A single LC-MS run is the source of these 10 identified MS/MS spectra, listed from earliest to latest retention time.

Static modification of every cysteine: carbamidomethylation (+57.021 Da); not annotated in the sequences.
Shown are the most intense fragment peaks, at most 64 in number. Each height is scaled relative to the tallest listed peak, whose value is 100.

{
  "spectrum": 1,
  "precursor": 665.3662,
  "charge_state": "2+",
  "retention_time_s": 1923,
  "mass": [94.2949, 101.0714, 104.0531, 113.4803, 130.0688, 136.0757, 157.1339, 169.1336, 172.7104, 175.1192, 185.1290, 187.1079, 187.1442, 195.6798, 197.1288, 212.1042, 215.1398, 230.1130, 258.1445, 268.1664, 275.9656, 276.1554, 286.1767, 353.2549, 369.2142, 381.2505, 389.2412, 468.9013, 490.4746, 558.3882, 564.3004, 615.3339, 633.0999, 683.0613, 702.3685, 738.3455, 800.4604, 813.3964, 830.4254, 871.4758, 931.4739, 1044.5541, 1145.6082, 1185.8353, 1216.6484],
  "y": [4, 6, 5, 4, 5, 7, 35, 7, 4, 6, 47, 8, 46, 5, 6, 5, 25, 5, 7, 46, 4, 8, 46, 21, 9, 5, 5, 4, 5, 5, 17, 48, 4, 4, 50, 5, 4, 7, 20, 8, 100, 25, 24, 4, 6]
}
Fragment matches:
276.1554  y2
389.2412  y3
615.3339  y5
702.3685  y6
830.4254  y7
931.4739  y8
1044.5541  y9
1145.6082  y10
1216.6484  y11
185.1290  b2
286.1767  b3
258.1445  y2-H2O
813.3964  y7-NH3
564.3004  y10-H2O++
268.1664  b3-H2O
381.2505  b4-H2O
157.1339  a2
187.1442  TI-CO internal
197.1288  TI-H2O internal
212.1042  TQ-H2O internal
215.1398  TI internal
230.1130  TQ internal
101.0714  imm(Q)
Assignment: IATITQSPEIEK
Posterior probability: 99%
Chemical formula: C58H100N14O21 | Precursor error: -0.7 ppm | Bond coverage: 9 of 11 | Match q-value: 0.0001 | Source protein: Replicative DNA helicase DnaB (dnaB, Q55418) | Stretches of unproven order: P8-E9, E11-K12

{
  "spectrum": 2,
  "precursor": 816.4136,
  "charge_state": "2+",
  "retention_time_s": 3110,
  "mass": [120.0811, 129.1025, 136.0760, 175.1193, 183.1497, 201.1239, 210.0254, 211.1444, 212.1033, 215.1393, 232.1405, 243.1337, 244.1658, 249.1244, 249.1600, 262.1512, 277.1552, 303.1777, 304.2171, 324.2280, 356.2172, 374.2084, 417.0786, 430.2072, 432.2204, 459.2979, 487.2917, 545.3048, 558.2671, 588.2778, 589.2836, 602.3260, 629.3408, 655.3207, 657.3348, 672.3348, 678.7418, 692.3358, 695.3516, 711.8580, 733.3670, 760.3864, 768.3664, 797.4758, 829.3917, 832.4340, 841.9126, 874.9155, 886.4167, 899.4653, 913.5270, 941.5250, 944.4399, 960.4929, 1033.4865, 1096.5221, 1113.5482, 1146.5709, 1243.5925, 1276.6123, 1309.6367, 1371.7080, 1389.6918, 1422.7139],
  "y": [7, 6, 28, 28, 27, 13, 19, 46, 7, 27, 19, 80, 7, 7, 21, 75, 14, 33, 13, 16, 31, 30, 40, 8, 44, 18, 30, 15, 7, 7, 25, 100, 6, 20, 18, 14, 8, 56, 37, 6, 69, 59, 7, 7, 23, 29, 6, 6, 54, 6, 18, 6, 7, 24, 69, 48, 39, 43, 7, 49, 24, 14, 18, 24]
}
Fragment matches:
175.1193  y1
232.1405  y2
303.1777  y3
432.2204  y4
545.3048  y5
602.3260  y6
733.3670  y7
832.4340  y8
960.4929  y9
1113.5482  y10
1276.6123  y11
1389.6918  y12
695.3516  y12++
243.1337  b2
356.2172  b3
672.3348  b5
899.4653  b7
1096.5221  y10-NH3
692.3358  b12-NH3++
215.1393  a2
249.1600  LY-CO internal
277.1552  LY internal
430.2072  LYH[Oxidation] internal
558.2671  LYH[Oxidation]Q internal
136.0760  imm(Y)
Assignment: LELYH[Oxidation]QVMGLEAGR
Posterior probability: 99%
Chemical formula: C71H114N20O22S | Precursor error: -0.7 ppm | Bond coverage: 12 of 13 | Source protein: Ssr1528 protein (ssr1528, P74769) | Stretches of unproven order: L1-E2

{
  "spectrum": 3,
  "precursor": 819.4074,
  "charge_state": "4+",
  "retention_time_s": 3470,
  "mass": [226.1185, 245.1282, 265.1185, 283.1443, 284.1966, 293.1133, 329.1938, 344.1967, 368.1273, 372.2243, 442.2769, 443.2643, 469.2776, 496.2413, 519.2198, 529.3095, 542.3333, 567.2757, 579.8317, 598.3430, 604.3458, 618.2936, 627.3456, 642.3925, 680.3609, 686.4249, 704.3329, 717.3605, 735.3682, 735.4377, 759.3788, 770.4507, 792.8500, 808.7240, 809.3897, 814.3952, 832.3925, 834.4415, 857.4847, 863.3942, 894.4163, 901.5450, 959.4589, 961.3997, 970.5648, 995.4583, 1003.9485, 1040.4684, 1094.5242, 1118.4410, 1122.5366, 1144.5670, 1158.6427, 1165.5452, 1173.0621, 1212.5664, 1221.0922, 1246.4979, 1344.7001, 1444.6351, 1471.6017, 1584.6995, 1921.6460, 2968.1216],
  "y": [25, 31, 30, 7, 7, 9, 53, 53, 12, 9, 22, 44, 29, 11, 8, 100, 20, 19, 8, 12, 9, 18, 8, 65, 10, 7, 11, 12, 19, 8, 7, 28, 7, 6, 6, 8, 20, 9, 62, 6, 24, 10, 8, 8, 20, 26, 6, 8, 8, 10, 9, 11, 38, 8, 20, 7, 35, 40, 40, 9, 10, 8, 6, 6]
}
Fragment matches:
329.1938  y3
442.2769  y4
529.3095  y5
642.3925  y6
770.4507  y7
857.4847  y8
970.5648  y9
598.3430  y11++
1221.0922  y22++
814.3952  y22+++
293.1133  b2
735.3682  b6
834.4415  b7
1040.4684  b18++
1212.5664  y22-NH3++
519.2198  b4-H2O
618.2936  b5-H2O
717.3605  b6-H2O
265.1185  a2
226.1185  QP internal
245.1282  PF internal
344.1967  PFV internal
443.2643  PFVV internal
542.3333  PFVVV internal
Assignment: EYPFVVVPTGTMDERDDQPQLSQLSLPGR
Posterior probability: 90%
Chemical formula: C143H224N38O48S | Precursor error: +0.9 ppm | Bond coverage: 11 of 28 | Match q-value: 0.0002 | Source protein: Slr0907 protein (slr0907, Q55374) | Stretches of unproven order: E1-Y2, P3-V6, P8-Q18, P19-Q20, P27-R29

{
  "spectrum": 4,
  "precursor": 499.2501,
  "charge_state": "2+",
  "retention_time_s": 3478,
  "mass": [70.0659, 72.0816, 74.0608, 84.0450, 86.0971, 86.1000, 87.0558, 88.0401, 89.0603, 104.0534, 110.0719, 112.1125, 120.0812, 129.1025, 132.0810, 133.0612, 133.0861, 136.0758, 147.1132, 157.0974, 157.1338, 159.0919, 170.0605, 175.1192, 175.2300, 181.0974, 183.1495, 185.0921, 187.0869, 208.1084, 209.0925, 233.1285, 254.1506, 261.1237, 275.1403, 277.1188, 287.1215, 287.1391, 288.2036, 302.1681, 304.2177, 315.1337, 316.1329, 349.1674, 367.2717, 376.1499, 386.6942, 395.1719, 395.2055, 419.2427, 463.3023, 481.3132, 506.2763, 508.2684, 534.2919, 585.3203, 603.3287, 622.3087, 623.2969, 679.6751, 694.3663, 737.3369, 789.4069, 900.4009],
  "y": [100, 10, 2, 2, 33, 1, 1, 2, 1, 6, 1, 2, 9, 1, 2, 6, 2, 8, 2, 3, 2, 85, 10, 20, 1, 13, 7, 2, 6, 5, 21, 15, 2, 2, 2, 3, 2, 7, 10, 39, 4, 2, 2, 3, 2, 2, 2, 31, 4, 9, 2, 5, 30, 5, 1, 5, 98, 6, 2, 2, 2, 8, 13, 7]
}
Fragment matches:
175.1192  y1
288.2036  y2
419.2427  y3
506.2763  y4
603.3287  y5
302.1681  y5++
789.4069  y6
395.2055  y6++
209.0925  b2
395.1719  b3
585.3203  y5-H2O
386.6942  y6-NH3++
84.0450  a1
181.0974  a2
157.0974  PS-CO internal
185.0921  PS internal
316.1329  PSM internal
70.0659  imm(P)
86.0971  imm(L/I)
104.0534  imm(M)
159.0919  imm(W)
Assignment: [Gln->pyro-Glu]-QPWPSMIR
Posterior probability: 99%
Chemical formula: C46H68N12O11S | Precursor error: +0.5 ppm | Bond coverage: 6 of 7 | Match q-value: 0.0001 | Source protein: Acetyl-coenzyme A synthetase (acsA, Q55404) | Stretches of unproven order: Q1-P2

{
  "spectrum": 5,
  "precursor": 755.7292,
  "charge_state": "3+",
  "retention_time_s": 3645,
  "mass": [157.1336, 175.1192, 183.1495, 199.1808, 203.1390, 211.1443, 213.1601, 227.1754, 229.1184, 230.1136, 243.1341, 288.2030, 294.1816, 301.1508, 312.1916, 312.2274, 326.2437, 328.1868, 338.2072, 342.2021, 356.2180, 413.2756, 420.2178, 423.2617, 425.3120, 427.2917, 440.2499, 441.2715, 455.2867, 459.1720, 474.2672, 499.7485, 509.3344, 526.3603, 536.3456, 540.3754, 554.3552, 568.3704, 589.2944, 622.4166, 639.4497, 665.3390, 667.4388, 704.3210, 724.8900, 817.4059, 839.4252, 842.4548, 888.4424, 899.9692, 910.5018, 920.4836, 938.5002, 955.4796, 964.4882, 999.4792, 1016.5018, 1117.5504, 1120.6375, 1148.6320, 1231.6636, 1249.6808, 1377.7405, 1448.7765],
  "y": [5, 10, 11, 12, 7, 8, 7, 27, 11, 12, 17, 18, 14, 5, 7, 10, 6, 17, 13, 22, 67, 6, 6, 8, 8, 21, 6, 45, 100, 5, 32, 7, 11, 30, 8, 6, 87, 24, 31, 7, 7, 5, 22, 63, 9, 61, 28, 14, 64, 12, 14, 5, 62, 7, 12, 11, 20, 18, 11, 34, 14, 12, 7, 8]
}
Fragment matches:
175.1192  y1
288.2030  y2
474.2672  y4
589.2944  y5
704.3210  y6
817.4059  y7
888.4424  y8
1016.5018  y9
1117.5504  y10
842.4548  y15++
899.9692  y16++
964.4882  y17++
338.2072  b3
839.4252  b7
420.2178  b7++
938.5002  b8
1148.6320  b10
1249.6808  b11
1377.7405  b12
1448.7765  b13
724.8900  b13++
999.4792  y9-NH3
499.7485  y9-H2O++
955.4796  y17-H2O++
920.4836  b8-H2O
1231.6636  b11-H2O
910.5018  a8
1120.6375  a10
183.1495  PL-CO internal
199.1808  LL-CO internal
211.1443  PL internal
227.1754  LL internal
229.1184  LD internal
230.1136  TQ internal
243.1341  LE internal
294.1816  PLT-H2O internal
301.1508  TQA internal
312.1916  PLT internal
356.2180  LLE internal
440.2499  PLTQ internal
Assignment: [Gln->pyro-Glu]-QLLEDTRVPLTQALDDGEIR
Posterior probability: 99%
Chemical formula: C97H161N27O35 | Precursor error: +0.4 ppm | Bond coverage: 14 of 19 | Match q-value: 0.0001 | Source protein: Chaperone protein dnaK1 (dnaK1, Q55154) | Stretches of unproven order: Q1-L3, T6-R7, P9-L10, G17-E18

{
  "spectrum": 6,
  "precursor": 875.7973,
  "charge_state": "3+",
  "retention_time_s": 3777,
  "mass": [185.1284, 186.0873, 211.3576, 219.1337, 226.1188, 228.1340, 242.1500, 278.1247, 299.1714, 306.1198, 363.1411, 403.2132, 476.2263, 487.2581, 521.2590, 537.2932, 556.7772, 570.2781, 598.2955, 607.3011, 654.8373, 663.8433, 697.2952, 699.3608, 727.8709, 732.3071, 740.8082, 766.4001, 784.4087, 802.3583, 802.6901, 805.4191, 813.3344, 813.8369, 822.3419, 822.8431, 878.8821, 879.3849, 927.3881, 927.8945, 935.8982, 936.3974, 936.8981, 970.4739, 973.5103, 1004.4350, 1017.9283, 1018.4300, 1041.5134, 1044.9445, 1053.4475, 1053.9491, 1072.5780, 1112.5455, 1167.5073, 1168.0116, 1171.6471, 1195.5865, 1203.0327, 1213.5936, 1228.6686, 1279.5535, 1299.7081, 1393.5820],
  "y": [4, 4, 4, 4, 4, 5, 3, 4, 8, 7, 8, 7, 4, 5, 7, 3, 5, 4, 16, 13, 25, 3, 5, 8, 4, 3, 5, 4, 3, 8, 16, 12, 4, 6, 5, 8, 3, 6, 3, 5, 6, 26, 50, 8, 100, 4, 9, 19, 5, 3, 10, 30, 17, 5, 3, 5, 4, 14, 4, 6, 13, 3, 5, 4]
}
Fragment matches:
805.4191  y7
403.2132  y7++
973.5103  y9
487.2581  y9++
1072.5780  y10
1171.6471  y11
1228.6686  y12
1299.7081  y13
570.2781  b5
784.4087  b7
970.4739  b9
1041.5134  b10
1112.5455  b11
1213.5936  b12
766.4001  b7-H2O
1195.5865  b12-H2O
228.1340  AGV internal
242.1500  LAG internal
Assignment: TPEELTLGEAATLAGVVPAPSVYSPR
Posterior probability: 85%
Chemical formula: C117H189N29O39 | Precursor error: +0.1 ppm | Bond coverage: 12 of 25 | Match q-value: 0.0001 | Source protein: Penicillin-binding protein 1A (ponA, Q55683) | Stretches of unproven order: T1-L5, T6-L7, G8-E9, P18-A19, P20-R26

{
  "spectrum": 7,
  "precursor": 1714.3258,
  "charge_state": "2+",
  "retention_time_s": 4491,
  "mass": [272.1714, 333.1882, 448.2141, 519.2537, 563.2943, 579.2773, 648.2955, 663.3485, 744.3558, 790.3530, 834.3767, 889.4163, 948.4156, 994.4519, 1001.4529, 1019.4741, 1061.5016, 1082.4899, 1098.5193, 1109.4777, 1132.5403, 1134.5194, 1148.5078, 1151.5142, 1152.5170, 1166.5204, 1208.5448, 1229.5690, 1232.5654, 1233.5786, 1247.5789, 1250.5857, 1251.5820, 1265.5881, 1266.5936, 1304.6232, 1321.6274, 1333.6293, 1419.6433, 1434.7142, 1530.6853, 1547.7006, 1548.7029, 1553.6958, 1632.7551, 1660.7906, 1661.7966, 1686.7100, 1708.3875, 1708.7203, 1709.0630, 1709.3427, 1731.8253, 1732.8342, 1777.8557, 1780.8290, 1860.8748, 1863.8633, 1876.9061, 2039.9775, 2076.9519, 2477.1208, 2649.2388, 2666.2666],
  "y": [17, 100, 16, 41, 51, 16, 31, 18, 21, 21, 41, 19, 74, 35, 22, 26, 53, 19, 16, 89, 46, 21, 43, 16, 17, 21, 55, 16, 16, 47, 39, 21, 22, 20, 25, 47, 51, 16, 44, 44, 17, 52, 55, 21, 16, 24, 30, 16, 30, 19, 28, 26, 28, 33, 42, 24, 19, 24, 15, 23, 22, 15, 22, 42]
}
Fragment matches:
663.3485  y6
994.4519  y9
1109.4777  y10
1208.5448  y11
1321.6274  y12
1434.7142  y13
1777.8557  y16
1876.9061  y17
2039.9775  y18
2666.2666  y23
1333.6293  y23++
1132.5403  b10
2649.2388  y23-NH3
744.3558  b7-H2O
1632.7551  b14-H2O
519.2537  QQYV internal
790.3530  PLCQQY internal
Assignment: EVGDLTFPLCQQYVDDILLVDTDDTCAAIK
Posterior probability: 90%
Chemical formula: C149H235N35O53S2 | Precursor error: +4.7 ppm | Bond coverage: 11 of 29 | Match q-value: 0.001 | Source protein: L-threonine dehydratase (ilvA, P73375) | Stretches of unproven order: E1-F7, P8-C10, D15-I17, T22-D24, T25-K30

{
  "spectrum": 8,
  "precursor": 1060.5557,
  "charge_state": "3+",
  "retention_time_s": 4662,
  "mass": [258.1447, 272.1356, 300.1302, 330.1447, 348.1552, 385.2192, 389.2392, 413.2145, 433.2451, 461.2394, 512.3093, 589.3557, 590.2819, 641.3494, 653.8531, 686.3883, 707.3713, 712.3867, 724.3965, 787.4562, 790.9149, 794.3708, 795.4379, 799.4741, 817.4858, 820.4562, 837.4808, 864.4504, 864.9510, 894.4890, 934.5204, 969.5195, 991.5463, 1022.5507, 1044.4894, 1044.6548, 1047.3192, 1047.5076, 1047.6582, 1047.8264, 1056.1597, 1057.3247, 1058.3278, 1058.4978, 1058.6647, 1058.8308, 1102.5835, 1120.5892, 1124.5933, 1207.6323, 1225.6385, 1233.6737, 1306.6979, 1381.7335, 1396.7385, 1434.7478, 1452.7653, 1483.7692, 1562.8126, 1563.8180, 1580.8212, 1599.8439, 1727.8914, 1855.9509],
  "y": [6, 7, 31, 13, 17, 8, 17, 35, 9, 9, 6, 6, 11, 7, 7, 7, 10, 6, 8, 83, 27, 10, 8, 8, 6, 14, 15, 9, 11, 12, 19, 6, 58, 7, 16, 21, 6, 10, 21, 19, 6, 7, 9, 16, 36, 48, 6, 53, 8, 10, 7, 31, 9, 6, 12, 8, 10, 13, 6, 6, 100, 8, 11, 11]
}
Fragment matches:
389.2392  y3
589.3557  y5
787.4562  y7
934.5204  y8
991.5463  y9
1120.5892  y10
1233.6737  y11
1396.7385  y12
1483.7692  y13
1580.8212  y14
790.9149  y14++
1727.8914  y15
864.4504  y15++
1855.9509  y17
300.1302  b3
413.2145  b4
724.3965  b7
837.4808  b8
1124.5933  b11
1225.6385  b12
1381.7335  b14
1452.7653  b15
1599.8439  b16
258.1447  y2-H2O
1102.5835  y10-H2O
1562.8126  y14-H2O
707.3713  b7-NH3
820.4562  b8-NH3
1207.6323  b12-H2O
1306.6979  b13-H2O
1434.7478  b15-H2O
272.1356  a3
385.2192  a4
330.1447  PSY-H2O internal
348.1552  PSY internal
461.2394  PSYI internal
512.3093  PTLLS internal
590.2819  PSYIE internal
641.3494  PTLLSE internal
864.9510  y15++ 13C
1563.8180  y14-H2O 13C
Assignment: NANLPTLLSEATVGAFPSYIEGFPTSILEK
Posterior probability: 99%
Chemical formula: C146H227N33O46 | Precursor error: +0.5 ppm | Bond coverage: 19 of 29 | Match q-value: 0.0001 | Source protein: Slr1066 protein (slr1066, P72902) | Stretches of unproven order: N1-N3, P5-L7, S9-A11, P24-T25, S26-I27, L28-K30

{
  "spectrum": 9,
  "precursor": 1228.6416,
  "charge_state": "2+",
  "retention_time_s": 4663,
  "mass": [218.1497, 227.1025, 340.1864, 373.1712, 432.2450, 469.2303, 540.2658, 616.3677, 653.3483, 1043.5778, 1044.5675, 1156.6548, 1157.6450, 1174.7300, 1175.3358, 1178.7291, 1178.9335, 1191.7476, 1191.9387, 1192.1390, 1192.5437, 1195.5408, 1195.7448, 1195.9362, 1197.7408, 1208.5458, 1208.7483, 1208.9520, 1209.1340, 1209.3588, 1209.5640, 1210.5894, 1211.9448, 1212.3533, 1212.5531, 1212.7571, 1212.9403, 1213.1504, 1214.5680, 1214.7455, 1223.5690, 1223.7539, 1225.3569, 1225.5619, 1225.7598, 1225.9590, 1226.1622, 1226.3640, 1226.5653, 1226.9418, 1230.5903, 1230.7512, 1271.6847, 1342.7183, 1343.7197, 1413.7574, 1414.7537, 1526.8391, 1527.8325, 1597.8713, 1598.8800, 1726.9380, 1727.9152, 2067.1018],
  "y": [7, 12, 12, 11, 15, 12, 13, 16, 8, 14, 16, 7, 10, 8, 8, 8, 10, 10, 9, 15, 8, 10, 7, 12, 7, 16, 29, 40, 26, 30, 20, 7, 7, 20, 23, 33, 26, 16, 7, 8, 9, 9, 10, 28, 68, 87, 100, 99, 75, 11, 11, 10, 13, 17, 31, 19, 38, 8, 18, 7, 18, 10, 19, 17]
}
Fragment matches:
218.1497  y2
432.2450  y4
616.3677  y6
1043.5778  y10
1156.6548  y11
1271.6847  y12
1342.7183  y13
1413.7574  y14
1526.8391  y15
1597.8713  y16
1726.9380  y17
373.1712  b4-H2O
Assignment: TSTTPEIEALAADIGEQIAIDVAK
Posterior probability: 90%
Chemical formula: C106H178N26O40 | Precursor error: -0.3 ppm | Bond coverage: 11 of 23 | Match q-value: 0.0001 | Source protein: Thylakoid-associated protein slr0729 (slr0729, P72673) | Stretches of unproven order: T1-I7, G15-I18, A19-I20, D21-V22, A23-K24

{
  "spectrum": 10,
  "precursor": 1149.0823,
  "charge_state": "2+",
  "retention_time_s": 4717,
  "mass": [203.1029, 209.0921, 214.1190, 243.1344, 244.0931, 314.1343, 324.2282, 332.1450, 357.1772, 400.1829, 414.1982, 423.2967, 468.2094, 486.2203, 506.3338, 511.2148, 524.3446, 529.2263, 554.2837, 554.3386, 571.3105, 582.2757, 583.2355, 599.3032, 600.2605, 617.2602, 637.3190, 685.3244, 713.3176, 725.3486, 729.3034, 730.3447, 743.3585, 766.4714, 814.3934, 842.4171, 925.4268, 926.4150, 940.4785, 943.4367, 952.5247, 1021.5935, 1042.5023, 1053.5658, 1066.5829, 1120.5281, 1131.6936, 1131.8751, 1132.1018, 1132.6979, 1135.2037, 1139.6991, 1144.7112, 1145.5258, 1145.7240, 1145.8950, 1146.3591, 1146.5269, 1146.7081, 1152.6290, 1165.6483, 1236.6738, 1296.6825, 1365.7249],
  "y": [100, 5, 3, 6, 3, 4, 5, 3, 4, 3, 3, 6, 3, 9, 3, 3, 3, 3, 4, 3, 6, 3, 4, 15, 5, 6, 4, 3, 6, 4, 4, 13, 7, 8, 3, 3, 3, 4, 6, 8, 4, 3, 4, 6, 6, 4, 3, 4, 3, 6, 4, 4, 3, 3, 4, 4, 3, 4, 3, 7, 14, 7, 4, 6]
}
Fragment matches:
203.1029  y2
332.1450  y3
1145.5258  y11
243.1344  b2
486.2203  b4
599.3032  b5
730.3447  b6
940.4785  b8
1053.5658  b9
1152.6290  b10
314.1343  y3-H2O
468.2094  b4-H2O
582.2757  b5-NH3
713.3176  b6-NH3
571.3105  a5
214.1190  NV internal
244.0931  EN internal
324.2282  PLL internal
357.1772  ENI internal
400.1829  GENV internal
414.1982  ENVA internal
423.2967  PLLV internal
524.3446  PLLVT internal
Assignment: LEENIMPLLVTLEGENVAEPS
Posterior probability: 90%
Chemical formula: C100H165N23O36S | Precursor error: -0.3 ppm | Bond coverage: 9 of 20 | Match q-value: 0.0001 | Source protein: Low-affinity Na(+)/H(+) antiporter NhaS1 (nhaS1, P73863) | Stretches of unproven order: L1-E2, E3-N4, P7-L8, T11-A18, P20-S21

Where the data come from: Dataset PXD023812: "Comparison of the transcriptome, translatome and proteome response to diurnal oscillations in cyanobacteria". In terms of species, the sample is from Synechocystis sp. PCC 6803 substr. GT-I. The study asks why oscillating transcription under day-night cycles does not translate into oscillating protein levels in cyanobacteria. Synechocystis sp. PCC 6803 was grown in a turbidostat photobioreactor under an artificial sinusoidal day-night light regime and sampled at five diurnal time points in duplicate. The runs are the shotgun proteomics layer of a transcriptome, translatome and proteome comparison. Conditions of this sample: strain: PCC 6803 substrain GT-I; material: cells; medium: BG-11; setting: turbidostat photobioreactor, artificial day-night light regime, 7% CO2. Cleavage enzyme: trypsin. Instrument = Q Exactive HF; fragmentation = HCD.